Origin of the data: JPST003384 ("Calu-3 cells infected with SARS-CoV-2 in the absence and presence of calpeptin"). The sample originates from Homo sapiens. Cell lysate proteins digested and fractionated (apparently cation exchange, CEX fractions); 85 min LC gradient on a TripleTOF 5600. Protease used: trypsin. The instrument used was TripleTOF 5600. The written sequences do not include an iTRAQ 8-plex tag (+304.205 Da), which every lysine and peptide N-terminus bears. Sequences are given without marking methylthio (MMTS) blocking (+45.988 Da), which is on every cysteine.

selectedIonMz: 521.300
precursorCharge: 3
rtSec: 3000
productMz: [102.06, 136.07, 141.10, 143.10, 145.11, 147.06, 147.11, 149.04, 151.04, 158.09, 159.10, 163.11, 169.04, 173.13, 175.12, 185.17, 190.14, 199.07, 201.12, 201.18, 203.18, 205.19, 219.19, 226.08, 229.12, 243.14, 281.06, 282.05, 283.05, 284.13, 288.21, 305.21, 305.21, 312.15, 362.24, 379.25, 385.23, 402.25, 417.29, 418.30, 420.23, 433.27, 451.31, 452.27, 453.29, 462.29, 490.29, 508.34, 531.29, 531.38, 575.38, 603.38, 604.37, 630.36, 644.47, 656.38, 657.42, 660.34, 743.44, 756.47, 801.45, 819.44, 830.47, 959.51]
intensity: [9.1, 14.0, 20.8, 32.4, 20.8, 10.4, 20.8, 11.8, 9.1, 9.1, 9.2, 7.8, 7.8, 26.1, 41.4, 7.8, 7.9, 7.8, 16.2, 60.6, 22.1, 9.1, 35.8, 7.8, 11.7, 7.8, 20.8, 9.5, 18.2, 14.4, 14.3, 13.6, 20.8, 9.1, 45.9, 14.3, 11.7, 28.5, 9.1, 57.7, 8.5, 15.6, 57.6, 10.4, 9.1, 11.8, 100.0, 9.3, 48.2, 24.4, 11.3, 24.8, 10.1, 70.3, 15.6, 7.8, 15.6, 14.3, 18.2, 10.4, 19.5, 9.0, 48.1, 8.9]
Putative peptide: GQLESIVENIR
Estimated confidence: 99%
Modified residues: only the fixed ones; Calculated mass: 1560.8778 Da; Explained intensity: 39%; Cleavages seen: 9 of 10; Source protein: ATP-dependent 6-phosphofructokinase, liver type (PFKL, P17858); Residues: 475-485; Organism: Homo sapiens; Residues whose order the peaks leave open: N9-I10
Matched peaks:
102.06 → imm E
175.12 → y1+
362.24 → b1+
385.23 → y3-NH3+
402.25 → y3+
462.29 → a2+
490.29 → b2+
531.29 → y4+
575.38 → a3+
603.38 → b3+
630.36 → y5+
743.44 → y6+
801.45 → b5-H2O+
819.44 → b5+
830.47 → y7+
959.51 → y8+